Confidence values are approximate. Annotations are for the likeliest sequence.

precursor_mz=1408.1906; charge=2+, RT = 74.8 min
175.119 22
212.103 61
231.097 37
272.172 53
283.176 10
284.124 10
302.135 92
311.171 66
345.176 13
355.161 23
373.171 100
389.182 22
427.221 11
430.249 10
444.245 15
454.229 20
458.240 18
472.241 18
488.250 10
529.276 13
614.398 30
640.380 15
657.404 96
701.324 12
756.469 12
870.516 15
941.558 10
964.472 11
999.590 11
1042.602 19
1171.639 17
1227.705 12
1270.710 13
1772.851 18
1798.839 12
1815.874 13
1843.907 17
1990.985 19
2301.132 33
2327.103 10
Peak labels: 175.119 (y1 +R) | 657.404 (y5) | 756.469 (y6 +V) | 870.516 (y7 +N) | 941.558 (y8 +A) | 1042.602 (y9 +T) | 1171.639 (y10 +E) | 1270.710 (y11 +V) | 1815.874 (y16) | 231.097 (b2 +TE) | 302.135 (b3 +A) | 373.171 (b4 +A) | 472.241 (b5 +V) | 640.380 (y5-NH3) | 1798.839 (y16-NH3) | 2327.103 (y21-NH3) | 284.124 (b3-H2O) | 355.161 (b4-H2O) | 454.229 (b5-H2O) | 345.176 (a4) | 444.245 (a5) | 212.103 (int PN) | 311.171 (int VPN) | 458.240 (int PNVF) | 529.276 (int PNVFA)
First choice: TEAAVPNVFAGDEEDVETANVPK(+43.01)TLR (85%)
Modifications: carbamylation on K23; Precursor error: -0.2 ppm; Matched intensity: 73%; Bonds covered: 13 of 25

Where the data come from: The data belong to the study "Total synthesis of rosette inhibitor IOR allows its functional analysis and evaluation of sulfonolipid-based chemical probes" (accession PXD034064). Digested with trypsin.